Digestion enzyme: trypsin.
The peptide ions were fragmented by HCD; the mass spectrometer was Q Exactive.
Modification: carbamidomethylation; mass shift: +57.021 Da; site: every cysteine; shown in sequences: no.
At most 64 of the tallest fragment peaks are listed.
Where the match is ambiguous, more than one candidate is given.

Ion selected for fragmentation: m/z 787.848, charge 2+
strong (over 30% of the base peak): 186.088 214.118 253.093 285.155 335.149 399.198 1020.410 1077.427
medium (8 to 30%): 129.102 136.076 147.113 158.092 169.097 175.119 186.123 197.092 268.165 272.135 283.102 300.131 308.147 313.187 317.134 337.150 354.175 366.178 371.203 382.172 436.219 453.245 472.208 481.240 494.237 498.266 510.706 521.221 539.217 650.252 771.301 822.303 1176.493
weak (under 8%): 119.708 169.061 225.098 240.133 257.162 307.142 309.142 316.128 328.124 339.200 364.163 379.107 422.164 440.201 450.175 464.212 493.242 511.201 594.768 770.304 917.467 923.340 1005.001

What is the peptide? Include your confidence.
VNANVGPTGDEADCR - confident

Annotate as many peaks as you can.
175.12 [y1+], 335.15 [y2+], 450.18 [y3+], 650.25 [y5+], 822.30 [y7+], 1020.41 [y9+], 510.71 [y9++], 1077.43 [y10+], 539.22 [y10++], 1176.49 [y11+], 214.12 [b2+], 285.16 [b3+], 399.20 [b4+], 498.27 [b5+], 158.09 [y1-NH3+], 197.09 [b2-NH3+], 382.17 [b4-NH3+], 481.24 [b5-NH3+], 186.12 [a2+], 257.16 [a3+], 371.20 [a4+], 186.09 [internal NA], 300.13 [internal NAN]

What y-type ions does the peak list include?
y1, y2, y3, y5, y7, y9, y10 and y11.

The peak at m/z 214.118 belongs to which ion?
m/z 214.118 represents b2+, namely the first 2 residues (VN), charge 1+.